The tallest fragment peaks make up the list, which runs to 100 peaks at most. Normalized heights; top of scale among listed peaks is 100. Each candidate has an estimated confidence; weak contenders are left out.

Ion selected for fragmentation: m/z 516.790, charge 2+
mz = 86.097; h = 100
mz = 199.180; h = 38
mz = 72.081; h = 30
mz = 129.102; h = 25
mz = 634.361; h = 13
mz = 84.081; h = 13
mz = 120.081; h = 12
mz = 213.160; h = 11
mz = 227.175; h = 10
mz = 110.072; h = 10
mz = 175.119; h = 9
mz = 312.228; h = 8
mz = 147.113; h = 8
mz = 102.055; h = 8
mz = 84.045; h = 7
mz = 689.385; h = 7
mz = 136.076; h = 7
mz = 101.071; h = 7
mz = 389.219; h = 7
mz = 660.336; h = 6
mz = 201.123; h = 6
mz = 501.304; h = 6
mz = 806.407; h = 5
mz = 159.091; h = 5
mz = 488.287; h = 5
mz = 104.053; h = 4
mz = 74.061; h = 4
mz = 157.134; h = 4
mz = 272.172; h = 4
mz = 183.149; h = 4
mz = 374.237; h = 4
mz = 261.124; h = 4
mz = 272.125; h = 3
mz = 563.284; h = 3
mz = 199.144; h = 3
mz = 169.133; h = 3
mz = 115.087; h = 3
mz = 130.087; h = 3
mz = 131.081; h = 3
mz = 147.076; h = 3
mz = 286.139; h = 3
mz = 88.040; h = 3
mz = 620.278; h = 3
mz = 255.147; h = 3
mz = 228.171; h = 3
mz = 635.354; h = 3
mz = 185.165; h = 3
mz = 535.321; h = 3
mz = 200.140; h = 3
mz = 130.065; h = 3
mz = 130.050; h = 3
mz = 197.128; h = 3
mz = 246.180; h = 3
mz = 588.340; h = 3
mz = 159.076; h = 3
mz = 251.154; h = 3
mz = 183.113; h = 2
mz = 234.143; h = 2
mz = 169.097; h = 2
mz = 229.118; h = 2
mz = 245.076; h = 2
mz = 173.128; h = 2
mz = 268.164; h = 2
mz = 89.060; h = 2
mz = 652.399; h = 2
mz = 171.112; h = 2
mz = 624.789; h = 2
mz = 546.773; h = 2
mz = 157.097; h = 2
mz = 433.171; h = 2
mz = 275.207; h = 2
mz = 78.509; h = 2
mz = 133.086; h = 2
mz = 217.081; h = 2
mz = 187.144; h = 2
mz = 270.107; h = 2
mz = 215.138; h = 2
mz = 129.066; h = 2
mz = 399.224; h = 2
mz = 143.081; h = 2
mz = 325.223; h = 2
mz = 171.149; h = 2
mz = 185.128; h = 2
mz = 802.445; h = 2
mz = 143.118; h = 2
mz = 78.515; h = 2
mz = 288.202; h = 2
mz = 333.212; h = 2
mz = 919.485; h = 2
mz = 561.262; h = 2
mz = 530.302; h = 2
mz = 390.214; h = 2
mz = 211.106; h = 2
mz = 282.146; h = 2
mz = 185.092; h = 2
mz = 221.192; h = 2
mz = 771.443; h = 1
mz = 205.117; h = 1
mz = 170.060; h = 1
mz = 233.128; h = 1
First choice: IIGDPYKVQ
Match probability: 35%
Observed mass: 1031.565 Da
Annotated peaks: Imm-V = 72.081, Imm-Q-NH3 = 84.045, Imm-K-NH3 = 84.081, Imm-L/I = 86.097, Imm-D = 88.040, Imm-Q = 101.071, y1-H2O = 129.066, y1-NH3 = 130.050, Imm-Y = 136.076, int. IG-CO = 143.118, y1 = 147.076, int. IG = 171.112, a2 = 199.180, b2 = 227.175, int. KV = 228.171, y2-NH3 = 229.118, int. PY-CO = 233.128, int. PY = 261.124, int. GDP = 270.107, int. IGD = 286.139, y3 = 374.237, int. PYK = 389.219, b4 = 399.224, int. GDPY = 433.171, int. PYKV = 488.287, y5 = 634.361, y7 = 806.407, y8 = 919.485

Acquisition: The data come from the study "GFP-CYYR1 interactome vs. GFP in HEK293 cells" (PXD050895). Taxonomy: Homo sapiens. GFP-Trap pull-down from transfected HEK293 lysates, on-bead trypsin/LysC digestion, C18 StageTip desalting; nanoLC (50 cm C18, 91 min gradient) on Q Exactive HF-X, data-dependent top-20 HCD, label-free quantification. The sample: strain: HEK293; material: cell lysate; extract: GFP-Trap affinity pull-down. Protease used: trypsin. For these measurements the instrument was Q Exactive HF-X and fragmentation was done by HCD.